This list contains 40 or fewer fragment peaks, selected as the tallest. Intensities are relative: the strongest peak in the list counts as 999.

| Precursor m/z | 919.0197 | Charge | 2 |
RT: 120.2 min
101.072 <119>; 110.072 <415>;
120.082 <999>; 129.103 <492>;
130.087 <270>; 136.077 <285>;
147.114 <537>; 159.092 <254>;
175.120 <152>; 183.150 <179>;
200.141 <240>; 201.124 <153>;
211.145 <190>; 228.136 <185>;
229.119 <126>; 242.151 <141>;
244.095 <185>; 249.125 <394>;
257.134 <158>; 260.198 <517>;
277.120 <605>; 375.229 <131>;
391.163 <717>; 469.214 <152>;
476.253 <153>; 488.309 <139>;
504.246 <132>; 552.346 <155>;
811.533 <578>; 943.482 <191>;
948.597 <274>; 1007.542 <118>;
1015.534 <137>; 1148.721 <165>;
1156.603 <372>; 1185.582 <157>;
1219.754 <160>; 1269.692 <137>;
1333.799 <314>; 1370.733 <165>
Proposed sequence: FENINASIHPILLDLK
Match confidence: 99%
PTMs: none
Monoisotopic mass: 1836.0145 Da
Protein match: ATP-dependent RNA helicase SUV3, mitochondrial (SUV3, Q59TB2)
Order not shown by the fragments: F1-E2, S7-I8, P10-L12
Peak assignments:
120.08: immonium F
391.16: b3
277.12: b2
811.53: y7
147.11: y1
260.20: y2
129.10: y1-H2O
110.07: immonium H
249.13: a2
1333.80: y12
948.60: y8
130.09: y1-NH3
200.14: NI-CO internal
211.15: PI internal
228.14: NI internal
244.10: EN internal
183.15: PI-CO internal
1148.72: y10
1219.75: y11
552.35: PILLD internal
201.12: SI internal
476.25: a4
488.31: y4
504.25: b4
375.23: y3
229.12: LD internal

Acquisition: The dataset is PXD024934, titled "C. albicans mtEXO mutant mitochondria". Organism of origin: Candida albicans. Conditions of this sample: material: isolated mitochondria; extract: FASP trypsin digest. The protease used was trypsin. MS instrument: LTQ Orbitrap Elite | fragmentation: HCD.